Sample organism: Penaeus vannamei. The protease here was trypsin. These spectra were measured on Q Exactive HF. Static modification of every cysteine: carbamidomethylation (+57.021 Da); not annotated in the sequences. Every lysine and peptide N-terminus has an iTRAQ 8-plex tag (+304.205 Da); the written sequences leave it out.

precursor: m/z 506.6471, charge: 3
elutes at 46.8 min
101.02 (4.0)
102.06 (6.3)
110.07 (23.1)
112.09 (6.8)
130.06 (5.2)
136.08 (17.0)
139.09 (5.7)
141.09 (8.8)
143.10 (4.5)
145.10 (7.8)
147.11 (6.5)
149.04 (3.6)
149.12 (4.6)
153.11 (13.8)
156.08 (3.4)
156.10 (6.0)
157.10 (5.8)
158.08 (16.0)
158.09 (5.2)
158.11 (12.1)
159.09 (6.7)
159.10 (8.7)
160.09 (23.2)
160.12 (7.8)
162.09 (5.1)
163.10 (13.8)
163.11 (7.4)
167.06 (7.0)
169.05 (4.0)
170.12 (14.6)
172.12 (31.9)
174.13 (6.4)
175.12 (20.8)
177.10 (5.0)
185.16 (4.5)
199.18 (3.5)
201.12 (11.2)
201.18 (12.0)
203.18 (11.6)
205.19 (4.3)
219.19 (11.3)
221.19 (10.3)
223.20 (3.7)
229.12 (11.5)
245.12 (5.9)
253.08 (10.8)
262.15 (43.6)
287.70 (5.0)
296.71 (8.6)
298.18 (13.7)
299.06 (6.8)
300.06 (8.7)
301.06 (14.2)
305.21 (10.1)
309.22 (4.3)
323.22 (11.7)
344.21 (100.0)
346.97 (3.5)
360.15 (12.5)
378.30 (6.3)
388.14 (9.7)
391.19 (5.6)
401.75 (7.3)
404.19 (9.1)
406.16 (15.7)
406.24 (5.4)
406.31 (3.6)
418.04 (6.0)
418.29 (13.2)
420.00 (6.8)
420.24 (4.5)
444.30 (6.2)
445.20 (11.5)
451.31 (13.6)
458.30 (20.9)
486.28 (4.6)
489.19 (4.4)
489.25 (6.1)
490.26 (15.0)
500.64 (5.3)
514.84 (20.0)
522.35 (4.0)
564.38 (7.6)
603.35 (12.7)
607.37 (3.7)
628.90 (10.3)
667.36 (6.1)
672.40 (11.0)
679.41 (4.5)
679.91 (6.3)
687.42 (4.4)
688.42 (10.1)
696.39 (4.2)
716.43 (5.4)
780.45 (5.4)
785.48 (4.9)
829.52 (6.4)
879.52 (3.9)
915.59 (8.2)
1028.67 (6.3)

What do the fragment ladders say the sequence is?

From precursor m/z 506.6471 and charge 3+, the neutral mass comes to 1516.919 Da.

With water plus a proton (19.018) as the starting point, the y ladder from the C-terminus reads:
y1 175.12: +156.10 = R
y2 262.15: +87.03 = S
y3 391.19: +129.04 = E
y4 490.26: +99.07 = V
y5 603.35: +113.09 = L/I
y6 716.43: +113.08 = L/I
y7 829.52: +113.09 = L/I
Gap from the last y ion to MH+: 688.41 = a gap (residues unknown)

b-ion series, N-terminus onward, starting at 1.007 (a proton):
b1 418.29: +417.28 = L/I with the terminal +304.21
b ion 915.59: +497.30 = a gap (residues unknown)
b ion 1028.67: +113.08 = L/I

From b 418.29, y 829.52 and the neutral mass: 271.12 = a gap that fits D + R (order open)

Putting the steps together: L(271.12 Da)LLLVESR. This is not a full sequence. L stands for leucine or isoleucine, which have the same mass.

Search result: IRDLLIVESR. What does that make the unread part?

271.12: RD, 271.128 by calculation
Total: 1516.924 Da calculated, 1516.919 Da from the precursor.

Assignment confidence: almost certain
Peak assignments: y1 (175.12), y2 (262.15), y3 (391.19), y4 (490.26), y5 (603.35), y6 (716.43), y7 (829.52), b1 (418.29), b2(2+) (287.70), b4(2+) (401.75), b5 (915.59), b5(2+) (458.30), b6 (1028.67), b6(2+) (514.84), b7(2+) (564.38), b8(2+) (628.90), y1-17 (158.09), y2-17 (245.12), b3-17 (672.40), b4-17 (785.48), precursor-18(3+) (500.64), immonium E (102.06), immonium R-17 (112.09)